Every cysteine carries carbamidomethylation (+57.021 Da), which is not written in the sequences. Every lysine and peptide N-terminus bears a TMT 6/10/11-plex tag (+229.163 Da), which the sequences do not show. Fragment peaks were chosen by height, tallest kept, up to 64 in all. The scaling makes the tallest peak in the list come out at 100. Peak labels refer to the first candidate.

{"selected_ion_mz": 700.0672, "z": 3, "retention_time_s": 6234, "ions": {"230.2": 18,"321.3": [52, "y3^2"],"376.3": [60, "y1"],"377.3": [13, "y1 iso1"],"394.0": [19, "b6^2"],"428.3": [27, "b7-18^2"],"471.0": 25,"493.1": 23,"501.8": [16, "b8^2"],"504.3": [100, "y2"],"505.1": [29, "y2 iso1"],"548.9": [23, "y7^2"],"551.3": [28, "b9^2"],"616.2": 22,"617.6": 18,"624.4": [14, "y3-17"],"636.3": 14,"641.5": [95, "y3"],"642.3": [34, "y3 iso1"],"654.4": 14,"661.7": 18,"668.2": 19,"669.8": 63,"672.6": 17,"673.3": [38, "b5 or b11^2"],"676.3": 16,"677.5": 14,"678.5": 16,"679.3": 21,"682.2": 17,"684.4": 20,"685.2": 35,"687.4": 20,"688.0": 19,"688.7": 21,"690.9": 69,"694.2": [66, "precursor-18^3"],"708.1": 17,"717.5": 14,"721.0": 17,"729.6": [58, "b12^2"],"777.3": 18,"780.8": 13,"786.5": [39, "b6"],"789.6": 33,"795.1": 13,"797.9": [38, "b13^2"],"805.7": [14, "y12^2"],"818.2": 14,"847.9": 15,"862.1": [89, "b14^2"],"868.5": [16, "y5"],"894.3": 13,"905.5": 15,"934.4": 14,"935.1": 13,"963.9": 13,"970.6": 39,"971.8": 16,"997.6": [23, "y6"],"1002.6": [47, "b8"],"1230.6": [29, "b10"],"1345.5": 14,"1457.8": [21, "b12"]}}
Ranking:
* TGTIALSEVENIHQK | secure
Share of listed intensity explained: 55%
Protein: Very large A-kinase anchor protein (CRYBG3, Q68DQ2)
Taxon: Homo sapiens

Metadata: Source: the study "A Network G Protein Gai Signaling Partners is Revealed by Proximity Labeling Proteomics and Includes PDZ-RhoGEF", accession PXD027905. Sample organism: Homo sapiens. The peptides come from proteins digested with trypsin. The instrument was Orbitrap Fusion, and the fragmentation method was CID. Fragment tolerance: 0.5 m/z.